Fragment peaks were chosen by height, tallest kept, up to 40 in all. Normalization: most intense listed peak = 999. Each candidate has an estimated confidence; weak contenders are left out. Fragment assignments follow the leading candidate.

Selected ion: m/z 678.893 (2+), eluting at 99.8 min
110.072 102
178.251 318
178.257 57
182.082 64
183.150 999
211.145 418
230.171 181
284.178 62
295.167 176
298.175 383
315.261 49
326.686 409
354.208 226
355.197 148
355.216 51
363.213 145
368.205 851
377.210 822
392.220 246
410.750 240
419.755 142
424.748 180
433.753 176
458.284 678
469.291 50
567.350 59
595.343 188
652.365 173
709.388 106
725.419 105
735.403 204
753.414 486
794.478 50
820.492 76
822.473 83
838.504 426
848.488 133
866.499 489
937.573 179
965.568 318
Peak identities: y1 +Y = 182.082 | y2 +L = 295.167 | y3 +P = 392.220 | b2 +(+229.16)-LD = 458.284 | b3 +H = 595.343 | b4 +G = 652.365 | b5 +T = 753.414 | b5(2+) = 377.210 | b6 +L = 866.499 | b6(2+) = 433.753 | b7 +V = 965.568 | b5-H2O = 735.403 | b5-H2O(2+) = 368.205 | b6-H2O = 848.488 | b6-H2O(2+) = 424.748 | a1 = 315.261 | a3 = 567.350 | a5 = 725.419 | a6 = 838.504 | a7 = 937.573 | internal-PL-CO = 183.150 | internal-PL = 211.145 | immonium H = 110.072 | cleaved tag = 230.171
Likeliest peptide: (+229.16)-LDHGTLVPLY (confidence 0.99)
Modified residues: a TMT 6/10/11-plex tag on the N-terminus; Calculated mass: 1355.7652 Da; Explained intensity: 75%; Bond coverage: 8 of 9; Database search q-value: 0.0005; Protein's organism: Desulfitobacterium hafniense; Specificity: one end was not made by the enzyme

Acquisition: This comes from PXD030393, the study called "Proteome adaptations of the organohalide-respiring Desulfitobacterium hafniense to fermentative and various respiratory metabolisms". Derived from Desulfitobacterium hafniense DCB-2. The sample was digested using trypsin. The peptide ions were fragmented by HCD; the mass spectrometer was Orbitrap Fusion Lumos.